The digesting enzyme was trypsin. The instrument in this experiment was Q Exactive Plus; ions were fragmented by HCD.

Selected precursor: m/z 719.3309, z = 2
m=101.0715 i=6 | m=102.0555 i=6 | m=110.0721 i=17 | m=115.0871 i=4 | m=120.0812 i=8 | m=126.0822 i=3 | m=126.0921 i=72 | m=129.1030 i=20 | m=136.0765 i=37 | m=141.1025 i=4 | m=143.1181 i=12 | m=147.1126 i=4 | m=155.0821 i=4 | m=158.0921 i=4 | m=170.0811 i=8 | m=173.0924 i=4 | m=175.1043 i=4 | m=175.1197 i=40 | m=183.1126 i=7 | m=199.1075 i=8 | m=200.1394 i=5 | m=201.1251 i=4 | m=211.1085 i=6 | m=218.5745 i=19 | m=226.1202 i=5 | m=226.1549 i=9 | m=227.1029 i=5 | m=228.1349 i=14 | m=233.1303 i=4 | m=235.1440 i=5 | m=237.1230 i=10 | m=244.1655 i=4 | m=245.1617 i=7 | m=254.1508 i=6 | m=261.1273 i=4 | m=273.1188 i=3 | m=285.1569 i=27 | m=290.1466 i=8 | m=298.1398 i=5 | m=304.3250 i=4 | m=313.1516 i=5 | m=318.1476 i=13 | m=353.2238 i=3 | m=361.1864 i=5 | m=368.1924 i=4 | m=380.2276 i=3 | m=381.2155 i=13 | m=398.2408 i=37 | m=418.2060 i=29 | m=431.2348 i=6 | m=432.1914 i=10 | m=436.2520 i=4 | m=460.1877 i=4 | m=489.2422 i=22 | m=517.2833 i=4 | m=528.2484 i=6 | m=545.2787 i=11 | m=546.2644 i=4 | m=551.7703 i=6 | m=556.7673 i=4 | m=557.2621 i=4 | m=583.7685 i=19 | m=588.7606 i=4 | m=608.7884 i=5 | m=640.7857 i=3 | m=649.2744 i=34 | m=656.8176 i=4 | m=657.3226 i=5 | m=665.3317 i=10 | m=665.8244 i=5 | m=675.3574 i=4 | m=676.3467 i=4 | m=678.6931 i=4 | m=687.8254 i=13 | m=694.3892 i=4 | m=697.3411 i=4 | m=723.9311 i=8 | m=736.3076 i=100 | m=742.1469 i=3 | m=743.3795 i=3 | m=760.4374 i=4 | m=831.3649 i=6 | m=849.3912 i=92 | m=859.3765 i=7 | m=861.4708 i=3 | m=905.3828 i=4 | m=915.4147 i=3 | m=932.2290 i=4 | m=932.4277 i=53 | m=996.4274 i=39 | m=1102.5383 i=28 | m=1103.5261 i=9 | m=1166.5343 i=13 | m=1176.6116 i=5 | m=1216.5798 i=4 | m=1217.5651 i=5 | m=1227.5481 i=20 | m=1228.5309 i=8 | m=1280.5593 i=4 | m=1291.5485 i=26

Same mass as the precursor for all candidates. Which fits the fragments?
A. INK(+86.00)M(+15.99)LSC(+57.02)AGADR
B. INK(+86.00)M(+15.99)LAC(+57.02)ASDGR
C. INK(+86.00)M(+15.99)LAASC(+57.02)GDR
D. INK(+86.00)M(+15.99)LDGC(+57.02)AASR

A; INK(+86.00)M(+15.99)LSC(+57.02)AGADR. Counting the matched b and y ions gives 10 for A, 6 for B, 7 for C and 6 for D.

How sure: secure, 99%
Peak assignments: y1 at 175.1197 | y2 at 290.1466 | y3 at 361.1864 | y4 at 418.2060 | y5 at 489.2422 | y6 at 649.2744 | y7 at 736.3076 | y8 at 849.3912 | y9 at 996.4274 | b2 at 228.1349 | y1-17 at 158.0921 | y2-17 at 273.1188 | y9-64 at 932.4277 | b2-17 at 211.1085 | a2 at 200.1394 | internal-LSC(+57.02)A at 432.1914